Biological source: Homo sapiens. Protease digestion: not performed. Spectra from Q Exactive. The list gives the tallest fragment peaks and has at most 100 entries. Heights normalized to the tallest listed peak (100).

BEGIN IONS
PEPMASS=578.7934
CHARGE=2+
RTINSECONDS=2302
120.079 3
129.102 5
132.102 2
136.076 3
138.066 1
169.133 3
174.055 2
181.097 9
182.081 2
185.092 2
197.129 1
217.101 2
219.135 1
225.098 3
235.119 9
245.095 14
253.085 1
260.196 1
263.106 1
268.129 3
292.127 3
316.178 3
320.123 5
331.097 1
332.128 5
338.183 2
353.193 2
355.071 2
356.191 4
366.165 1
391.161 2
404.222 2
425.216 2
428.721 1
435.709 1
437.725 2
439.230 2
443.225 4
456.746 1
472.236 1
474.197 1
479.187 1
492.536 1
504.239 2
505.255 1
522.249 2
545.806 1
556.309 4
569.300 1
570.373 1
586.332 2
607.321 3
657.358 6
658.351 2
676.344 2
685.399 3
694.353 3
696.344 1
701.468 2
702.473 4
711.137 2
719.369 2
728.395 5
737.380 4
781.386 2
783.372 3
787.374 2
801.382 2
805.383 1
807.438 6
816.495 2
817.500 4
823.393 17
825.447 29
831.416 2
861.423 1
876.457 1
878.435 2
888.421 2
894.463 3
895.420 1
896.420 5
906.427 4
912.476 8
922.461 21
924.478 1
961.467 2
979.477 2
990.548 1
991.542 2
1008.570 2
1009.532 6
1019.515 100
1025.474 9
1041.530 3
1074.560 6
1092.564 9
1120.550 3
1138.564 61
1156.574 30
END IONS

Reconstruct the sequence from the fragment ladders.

The precursor has m/z 578.7934 and charge 2+, which gives a neutral mass of 1155.572 Da.

The y-ion series, read from the C-terminus, with a start of 19.018 (water plus a proton):
y1 132.102: +113.084 = L/I
y2 219.135: +87.033 = S
y3 356.191: +137.056 = H
y4 443.225: +87.034 = S
y5 556.309: +113.084 = L/I
y6 657.358: +101.049 = T
y7 728.395: +71.037 = A
y8 825.447: +97.052 = P
y9 912.476: +87.029 = S
y10 1009.532: +97.056 = P
The last y ion falls 147.05 short of MH+, which corresponds to M(+15.99)

We read the b series from the N-terminus, starting from a proton (1.007):
b2 245.095: +244.088 = a gap that could be D + E, or M(+15.99) + P
b3 332.128: +87.033 = S
b? 801.382: +469.254 = a gap, left open
b? 1025.474: +224.092 = a gap that could be H + S
From the last b ion to the whole peptide (MH+, less water): 113.09 = L/I

With a calculated mass of 1155.559 Da, M(ox)PSPATLSHSL is the matched peptide. Note that the steps do not separate L from I.

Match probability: 99%
Peak labels: 132.10 -> y1, 181.10 -> b2-64, 217.10 -> a2, 219.14 -> y2, 245.10 -> b2, 268.13 -> b3-64, 332.13 -> b3, 338.18 -> y3-18, 356.19 -> y3, 404.22 -> y8-18^2+, 425.22 -> y4-18, 439.23 -> internal-TLSH, 443.23 -> y4, 456.75 -> y9^2+, 504.24 -> b10-18^2+, 556.31 -> y5, 607.32 -> internal-PATLSH, 657.36 -> y6, 696.34 -> b7-18, 728.40 -> y7, 737.38 -> b8-64, 783.37 -> b8-18, 801.38 -> b8, 807.44 -> y8-18, 825.45 -> y8, 894.46 -> y9-18, 912.48 -> y9, 1009.53 -> y10, 1025.47 -> b10, 1156.57 -> parent